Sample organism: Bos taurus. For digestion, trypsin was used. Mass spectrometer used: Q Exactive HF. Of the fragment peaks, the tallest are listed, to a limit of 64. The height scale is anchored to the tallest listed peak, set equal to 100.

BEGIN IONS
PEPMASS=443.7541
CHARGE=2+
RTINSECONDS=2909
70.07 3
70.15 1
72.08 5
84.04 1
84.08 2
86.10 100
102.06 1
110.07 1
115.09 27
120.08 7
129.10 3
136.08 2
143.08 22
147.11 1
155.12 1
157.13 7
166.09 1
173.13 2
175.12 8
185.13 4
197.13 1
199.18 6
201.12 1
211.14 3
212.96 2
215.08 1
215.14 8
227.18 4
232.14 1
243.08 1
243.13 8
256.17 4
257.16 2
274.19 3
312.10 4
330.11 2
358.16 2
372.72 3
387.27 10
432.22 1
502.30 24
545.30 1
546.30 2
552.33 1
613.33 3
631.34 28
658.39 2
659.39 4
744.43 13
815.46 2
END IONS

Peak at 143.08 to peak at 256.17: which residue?
Gap: 113.09 | Match: leucine or isoleucine (L/I) | Residue mass: 113.08

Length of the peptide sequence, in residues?
Peptide length = 8 residues.

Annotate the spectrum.
y1 +R (175.12) | y2 +V (274.19) | y3 +L (387.27) | y4 +D (502.30) | y5 +E (631.34) | y6 +L (744.43) | y6++ (372.72) | y7 +A (815.46) | b2 +AA (143.08) | b3 +L (256.17) | y2-NH3 (257.16) | a2 (115.09) | internal AL-CO (157.13) | internal AL (185.13) | internal LE-CO (215.14) | internal LE (243.13) | internal LED (358.16) | imm V (72.08) | imm E-H2O (84.04) | imm L/I (86.10) | imm E (102.06)

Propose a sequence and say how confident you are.
1) AALEDLVR | almost certain, 99%

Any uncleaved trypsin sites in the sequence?
Zero.

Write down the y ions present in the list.
y1, y2, y3, y4, y5, y6 and y7.